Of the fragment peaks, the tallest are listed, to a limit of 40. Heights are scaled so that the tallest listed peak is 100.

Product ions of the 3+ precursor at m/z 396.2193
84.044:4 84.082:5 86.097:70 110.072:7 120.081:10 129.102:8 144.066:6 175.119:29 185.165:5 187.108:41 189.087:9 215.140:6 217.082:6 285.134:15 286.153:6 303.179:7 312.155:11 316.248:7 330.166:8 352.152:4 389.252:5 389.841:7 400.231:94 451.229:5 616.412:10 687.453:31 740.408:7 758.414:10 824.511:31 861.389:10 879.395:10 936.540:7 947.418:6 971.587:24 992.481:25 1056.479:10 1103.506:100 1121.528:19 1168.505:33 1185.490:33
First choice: DTIVSGTLPQR
Confidence: 99%
Runners-up: none
Formula: C50H87N15O18 | Monoisotopic mass: 1185.6354 Da | Mass error: +0.6 ppm | Share of listed intensity explained: 35% | From protein: Fatty acid synthase (FASN, P49327) | Protein's organism: Homo sapiens | Measured neutral mass: 1185.636 Da
Annotation: y1 +R = 175.119, y2 +Q = 303.179, y3 +P = 400.231, y7 = 758.414, b2 +DT = 217.082, b3 +I = 330.166, y2-17 = 286.153, y7-18 = 740.408, b3-18 = 312.155, a2 = 189.087, immonium Q-17 = 84.044, immonium L/I = 86.097

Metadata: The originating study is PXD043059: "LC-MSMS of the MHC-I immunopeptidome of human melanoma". Species of origin: Homo sapiens. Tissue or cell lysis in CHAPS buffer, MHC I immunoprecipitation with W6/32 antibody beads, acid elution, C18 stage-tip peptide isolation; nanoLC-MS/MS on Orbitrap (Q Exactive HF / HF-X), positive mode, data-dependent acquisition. Sample conditions: extract: MHC class I immunoprecipitated peptides. Note that the peptides were measured with no protease digestion.